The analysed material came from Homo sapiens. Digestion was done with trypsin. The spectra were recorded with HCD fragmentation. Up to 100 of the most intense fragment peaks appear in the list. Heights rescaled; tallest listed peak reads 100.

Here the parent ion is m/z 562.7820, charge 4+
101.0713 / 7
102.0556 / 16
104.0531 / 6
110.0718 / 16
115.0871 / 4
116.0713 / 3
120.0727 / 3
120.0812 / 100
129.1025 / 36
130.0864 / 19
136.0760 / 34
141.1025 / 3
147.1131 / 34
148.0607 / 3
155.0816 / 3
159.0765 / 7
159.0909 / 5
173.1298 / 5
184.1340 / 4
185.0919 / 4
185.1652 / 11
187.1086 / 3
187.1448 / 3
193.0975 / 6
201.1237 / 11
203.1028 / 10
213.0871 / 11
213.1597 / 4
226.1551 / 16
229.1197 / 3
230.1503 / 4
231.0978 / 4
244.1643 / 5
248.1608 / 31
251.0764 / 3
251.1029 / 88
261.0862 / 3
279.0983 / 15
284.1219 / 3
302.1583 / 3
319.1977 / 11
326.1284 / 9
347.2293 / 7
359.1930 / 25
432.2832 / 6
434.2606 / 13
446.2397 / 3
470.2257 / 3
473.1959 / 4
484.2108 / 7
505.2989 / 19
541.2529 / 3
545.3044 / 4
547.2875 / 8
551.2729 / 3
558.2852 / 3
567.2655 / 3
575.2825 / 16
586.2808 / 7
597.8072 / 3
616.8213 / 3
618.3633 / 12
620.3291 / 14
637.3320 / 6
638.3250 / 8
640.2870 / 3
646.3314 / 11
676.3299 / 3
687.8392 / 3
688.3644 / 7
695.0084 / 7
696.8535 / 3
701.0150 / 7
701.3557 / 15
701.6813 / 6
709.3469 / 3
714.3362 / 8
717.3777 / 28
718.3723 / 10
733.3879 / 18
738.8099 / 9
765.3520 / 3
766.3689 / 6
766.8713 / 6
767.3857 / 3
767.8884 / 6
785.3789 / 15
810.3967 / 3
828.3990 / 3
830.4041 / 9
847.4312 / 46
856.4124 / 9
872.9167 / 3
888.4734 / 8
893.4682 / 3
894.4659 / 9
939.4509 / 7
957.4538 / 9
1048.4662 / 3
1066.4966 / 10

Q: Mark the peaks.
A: 147.1131: y1 +K; 248.1608: y2 +T; 347.2293: y3 +V; 434.2606: y4 +S; 505.2989: y5 +A; 620.3291: y6 +D; 717.3777: y7 +P; 359.1930: y7++; 1066.4966: y10 +GYE; 597.8072: y11++ +K; 646.3314: y12++ +P; 696.8535: y13++ +T; 767.8884: y15++ +AA; 888.4734: y17++ +LQ; 638.3250: y18+++ +H; 701.0150: y20+++ +GM; 473.1959: b4; 586.2808: b5 +L; 714.3362: b6 +Q; 785.3789: b7 +A; 856.4124: b8 +A; 957.4538: b9 +T; 766.3689: b14++; 129.1025: y1-H2O; 130.0864: y1-NH3; 230.1503: y2-H2O; 116.0713: y2-NH3++; 828.3990: y8-H2O; 637.3320: y12-H2O++; 687.8392: y13-H2O++; 939.4509: b9-H2O; 470.2257: b9-H2O++; 558.2852: precursor-H2O++++; 159.0765: AS internal; 173.1298: VT-CO internal; 185.0919: PD-CO internal; 187.1086: SV internal; 201.1237: VT internal; 213.0871: PD internal; 226.1551: PK internal; 284.1219: PDA internal; 326.1284: GMH internal; 446.2397: PKGY internal; 575.2825: PKGYE internal; 101.0713: Imm-Q; 102.0556: Imm-E; 104.0531: Imm-M; 110.0718: Imm-H; 120.0812: Imm-F; 136.0760: Imm-Y; 701.3557: y20+++ 13C; 766.8713: b14++ 13C

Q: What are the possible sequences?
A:
1. FGMHLQAATPKGYEPDASVTK	very high